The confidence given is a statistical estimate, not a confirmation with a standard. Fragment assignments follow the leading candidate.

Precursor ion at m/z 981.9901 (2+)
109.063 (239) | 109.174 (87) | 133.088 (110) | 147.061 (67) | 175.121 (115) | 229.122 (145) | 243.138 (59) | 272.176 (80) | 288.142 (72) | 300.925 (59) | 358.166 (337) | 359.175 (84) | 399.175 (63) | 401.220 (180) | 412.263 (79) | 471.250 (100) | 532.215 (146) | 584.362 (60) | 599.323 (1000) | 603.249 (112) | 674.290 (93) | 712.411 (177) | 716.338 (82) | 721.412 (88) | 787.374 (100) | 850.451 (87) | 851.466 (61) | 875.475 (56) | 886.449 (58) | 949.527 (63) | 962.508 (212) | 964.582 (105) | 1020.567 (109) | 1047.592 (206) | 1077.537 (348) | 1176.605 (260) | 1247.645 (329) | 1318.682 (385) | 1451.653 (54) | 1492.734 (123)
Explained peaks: no ion series assigned
Candidate sequences: unassigned
Precursor neutral mass: 1961.966 Da

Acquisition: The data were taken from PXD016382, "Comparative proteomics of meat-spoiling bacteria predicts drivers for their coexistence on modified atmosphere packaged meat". The sample: material: bacterial cells; medium: meat simulation medium; time: exponential growth phase. The protein sample was treated with trypsin for digestion. Instrument: Q Exactive HF-X; fragmentation: HCD.